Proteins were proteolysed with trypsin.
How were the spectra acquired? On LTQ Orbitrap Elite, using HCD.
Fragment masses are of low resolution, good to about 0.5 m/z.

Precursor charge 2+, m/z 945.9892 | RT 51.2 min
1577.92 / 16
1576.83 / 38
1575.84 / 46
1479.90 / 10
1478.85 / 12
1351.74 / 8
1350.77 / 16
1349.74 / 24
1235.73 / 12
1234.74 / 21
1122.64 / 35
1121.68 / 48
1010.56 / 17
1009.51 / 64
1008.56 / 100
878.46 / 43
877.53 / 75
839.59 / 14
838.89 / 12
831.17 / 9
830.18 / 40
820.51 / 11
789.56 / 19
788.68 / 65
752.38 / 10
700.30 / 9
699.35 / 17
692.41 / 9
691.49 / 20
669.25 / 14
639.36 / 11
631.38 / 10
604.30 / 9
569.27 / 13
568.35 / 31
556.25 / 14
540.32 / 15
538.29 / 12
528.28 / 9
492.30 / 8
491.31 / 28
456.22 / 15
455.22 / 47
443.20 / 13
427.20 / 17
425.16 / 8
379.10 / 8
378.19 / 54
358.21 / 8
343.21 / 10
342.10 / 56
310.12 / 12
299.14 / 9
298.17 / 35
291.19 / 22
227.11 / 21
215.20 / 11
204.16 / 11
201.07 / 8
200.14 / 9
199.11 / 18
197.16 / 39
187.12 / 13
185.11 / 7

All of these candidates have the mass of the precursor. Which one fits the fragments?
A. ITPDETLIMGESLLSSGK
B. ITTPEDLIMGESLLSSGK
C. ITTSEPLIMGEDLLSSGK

B. Matched b and y ions per candidate: 15 for A, 17 for B and 10 for C.

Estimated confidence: near certain, 99%
Ions assigned: 204.16 is y2 | 291.19 is y3 | 378.19 is y4 | 491.31 is y5 | 604.30 is y6 | 691.49 is y7 | 820.51 is y8 | 877.53 is y9 | 1008.56 is y10 | 1121.68 is y11 | 1234.74 is y12 | 1349.74 is y13 | 1478.85 is y14 | 1575.84 is y15 | 788.68 is y15++ | 838.89 is y16++ | 215.20 is b2 | 197.16 is b2-H2O | 298.17 is b3-H2O | 639.36 is b6-H2O | 752.38 is b7-H2O | 187.12 is a2 or y2-NH3 | 379.10 is y4 13C | 492.30 is y5 13C | 692.41 is y7 13C | 878.46 is y9 13C | 1009.51 is y10 13C | 1122.64 is y11 13C | 1235.73 is y12 13C | 1350.77 is y13 13C | 1479.90 is y14 13C | 1576.83 is y15 13C